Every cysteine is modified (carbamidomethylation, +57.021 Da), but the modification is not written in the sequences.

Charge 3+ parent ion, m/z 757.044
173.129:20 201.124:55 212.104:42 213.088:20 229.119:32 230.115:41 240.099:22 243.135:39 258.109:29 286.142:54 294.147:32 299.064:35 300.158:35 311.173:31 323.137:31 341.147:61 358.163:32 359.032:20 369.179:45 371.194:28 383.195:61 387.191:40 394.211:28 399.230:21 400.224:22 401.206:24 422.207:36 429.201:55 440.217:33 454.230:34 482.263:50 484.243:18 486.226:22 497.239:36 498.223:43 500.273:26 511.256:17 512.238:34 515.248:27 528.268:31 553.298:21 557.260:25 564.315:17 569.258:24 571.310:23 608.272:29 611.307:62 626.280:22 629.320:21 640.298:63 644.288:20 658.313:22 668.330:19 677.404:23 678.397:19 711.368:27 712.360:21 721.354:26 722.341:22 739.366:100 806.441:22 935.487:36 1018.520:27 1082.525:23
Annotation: y4 = 564.315 | y5 +L = 677.404 | y6 +E = 806.441 | y7 +E = 935.487 | y8 +M[+15.9949] = 1082.525 | b2 +ID = 229.119 | y8-CH4SO = 1018.520 | a2 = 201.124
Sequence: IDFQNQVQTLM[+15.9949]EELEFLR
Posterior probability: 0.90
PTMs: oxidation on M11
Formula: C100H157N25O33S
Calculated monoisotopic mass: 2268.1096 Da
Share of listed intensity explained: 11%
Bonds covered: 6 of 17
Protein's organism: Caenorhabditis elegans
Measured neutral mass: 2268.110 Da
Order not shown by the fragments: I1-D2, F3-L10, E15-R18

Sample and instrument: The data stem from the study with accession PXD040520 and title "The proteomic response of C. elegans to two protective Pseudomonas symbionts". The sample comes from Caenorhabditis elegans. Sample conditions: material: whole body; genotype: wild type; treatment: Pseudomonas lurida MYb11; time: 12 h post L4 (young adult); medium: peptone-free medium plates. Cleaved with trypsin. Fragmentation: HCD; instrument: Orbitrap Fusion Lumos.